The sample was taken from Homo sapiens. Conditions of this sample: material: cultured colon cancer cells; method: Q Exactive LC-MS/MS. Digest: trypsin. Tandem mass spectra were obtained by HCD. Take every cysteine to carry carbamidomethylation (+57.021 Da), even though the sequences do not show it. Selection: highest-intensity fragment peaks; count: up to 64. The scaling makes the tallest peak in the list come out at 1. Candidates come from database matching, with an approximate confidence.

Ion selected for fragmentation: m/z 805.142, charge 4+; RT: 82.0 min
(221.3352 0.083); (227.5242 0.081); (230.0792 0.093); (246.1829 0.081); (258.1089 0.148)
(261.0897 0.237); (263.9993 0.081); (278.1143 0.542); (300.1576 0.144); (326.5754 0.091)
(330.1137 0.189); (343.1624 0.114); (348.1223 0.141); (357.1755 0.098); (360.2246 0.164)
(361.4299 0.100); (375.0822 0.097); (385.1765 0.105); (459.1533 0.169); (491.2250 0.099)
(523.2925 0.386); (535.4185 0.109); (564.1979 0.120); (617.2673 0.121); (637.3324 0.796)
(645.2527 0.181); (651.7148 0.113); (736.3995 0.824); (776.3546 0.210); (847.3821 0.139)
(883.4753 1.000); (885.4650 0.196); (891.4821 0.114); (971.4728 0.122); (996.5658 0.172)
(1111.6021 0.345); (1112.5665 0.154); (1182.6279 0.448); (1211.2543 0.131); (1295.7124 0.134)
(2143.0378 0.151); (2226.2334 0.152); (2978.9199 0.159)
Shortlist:
  SEMESVLAQLDNYGQQELADLFVNYNVK: 90%
Theoretical neutral mass: 3216.5285 Da
Protein match: Glycine--tRNA ligase (GARS1, P41250)
Location: 237-264
Taxon: Homo sapiens
Measured neutral mass: 3216.539 Da
Residues the ladder does not order: S1-M3, E4-S5, V6-L7, Q9-E17, V27-K28
Fragment assignments:
(221.3352 0.083) [n/a]; (227.5242 0.081) [n/a]; (230.0792 0.093) [int(DN)]; (246.1829 0.081) [y2]; (258.1089 0.148) [int(QE)]
(261.0897 0.237) [int(EM)]; (263.9993 0.081) [n/a]; (278.1143 0.542) [int(NY)]; (300.1576 0.144) [int(LAD)]; (326.5754 0.091) [n/a]
(330.1137 0.189) [b3-H2O]; (343.1624 0.114) [int(LDN)]; (348.1223 0.141) [b3]; (357.1755 0.098) [n/a]; (360.2246 0.164) [y3]
(361.4299 0.100) [n/a]; (375.0822 0.097) [n/a]; (385.1765 0.105) [n/a]; (459.1533 0.169) [b4-H2O]; (491.2250 0.099) [int(VNYN)]
(523.2925 0.386) [y4]; (535.4185 0.109) [n/a]; (564.1979 0.120) [b5]; (617.2673 0.121) [n/a]; (637.3324 0.796) [y5]
(645.2527 0.181) [b6-H2O]; (651.7148 0.113) [n/a]; (736.3995 0.824) [y6]; (776.3546 0.210) [b7]; (847.3821 0.139) [b8]
(883.4753 1.000) [y7]; (885.4650 0.196) [n/a]; (891.4821 0.114) [n/a]; (971.4728 0.122) [n/a]; (996.5658 0.172) [y8]
(1111.6021 0.345) [y9]; (1112.5665 0.154) [n/a]; (1182.6279 0.448) [y10]; (1211.2543 0.131) [n/a]; (1295.7124 0.134) [y11]
(2143.0378 0.151) [n/a]; (2226.2334 0.152) [n/a]; (2978.9199 0.159) [n/a]